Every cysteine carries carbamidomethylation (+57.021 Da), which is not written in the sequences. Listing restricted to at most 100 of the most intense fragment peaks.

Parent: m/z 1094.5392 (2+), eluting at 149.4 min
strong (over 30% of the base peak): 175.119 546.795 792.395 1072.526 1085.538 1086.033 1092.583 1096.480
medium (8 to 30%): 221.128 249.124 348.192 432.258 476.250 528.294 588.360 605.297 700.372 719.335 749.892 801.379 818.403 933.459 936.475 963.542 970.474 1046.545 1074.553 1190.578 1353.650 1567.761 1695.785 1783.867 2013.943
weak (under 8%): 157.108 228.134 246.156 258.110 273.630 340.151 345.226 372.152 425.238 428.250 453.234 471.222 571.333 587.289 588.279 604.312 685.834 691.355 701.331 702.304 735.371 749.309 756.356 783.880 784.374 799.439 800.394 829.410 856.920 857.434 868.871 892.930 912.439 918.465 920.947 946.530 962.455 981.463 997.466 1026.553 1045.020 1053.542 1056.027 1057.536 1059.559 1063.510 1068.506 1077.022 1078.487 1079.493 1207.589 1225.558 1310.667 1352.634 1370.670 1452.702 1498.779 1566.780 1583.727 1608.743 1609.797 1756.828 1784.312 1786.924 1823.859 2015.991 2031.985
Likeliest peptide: TFVQENVYDEFVERSVAR
Probability: 0.99
Modifications: none | Chemical formula: C97H146N26O32 | Monoisotopic mass: 2187.0596 Da | Share of listed intensity explained: 73% | Source protein: Aldehyde dehydrogenase, mitochondrial (Aldh2, P47738) | Observed mass: 2187.064 Da
Ion assignments:
* 175.119 = y1
* 246.156 = y2
* 345.226 = y3
* 432.258 = y4
* 588.360 = y5
* 963.542 = y8
* 1092.583 = y9
* 546.795 = y9 2+
* 1207.589 = y10
* 604.312 = y10 2+
* 1370.670 = y11
* 685.834 = y11 2+
* 735.371 = y12 2+
* 792.395 = y13 2+
* 856.920 = y14 2+
* 920.947 = y15 2+
* 970.474 = y16 2+
* 249.124 = b2
* 348.192 = b3
* 476.250 = b4
* 605.297 = b5
* 719.335 = b6
* 818.403 = b7
* 981.463 = b8
* 1096.480 = b9
* 1225.558 = b10
* 1756.828 = b14
* 2013.943 = b17
* 157.108 = y1-H2O
* 571.333 = y5-NH3
* 700.372 = y6-NH3
* 799.439 = y7-NH3
* 1074.553 = y9-H2O
* 1190.578 = y10-NH3
* 1353.650 = y11-NH3
* 1452.702 = y12-NH3
* 1566.780 = y13-NH3
* 783.880 = y13-NH3 2+
* 1695.785 = y14-NH3
* 1823.859 = y15-NH3
* 912.439 = y15-NH3 2+
* 587.289 = b5-H2O
* 701.331 = b6-H2O
* 702.304 = b6-NH3
* 800.394 = b7-H2O
* 801.379 = b7-NH3
* 1078.487 = b9-H2O
* 221.128 = a2
* 1068.506 = a9
* 1085.538 = p-H2O 2+
* 1086.033 = p-NH3 2+
* 228.134 = int VQ
* 258.110 = int QE
* 372.152 = int QEN
* 471.222 = int VQEN
* 1079.493 = b9-H2O isotope

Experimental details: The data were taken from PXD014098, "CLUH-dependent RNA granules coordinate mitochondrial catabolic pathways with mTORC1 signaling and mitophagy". Source species: Mus musculus. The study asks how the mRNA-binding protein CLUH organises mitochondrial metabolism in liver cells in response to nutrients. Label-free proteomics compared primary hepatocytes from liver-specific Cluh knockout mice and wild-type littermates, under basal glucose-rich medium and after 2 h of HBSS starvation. Conditions of this sample: material: primary hepatocytes; genotype: liver-specific Cluh knockout. The peptides come from proteins digested with trypsin. Run on Q Exactive, fragmented with HCD.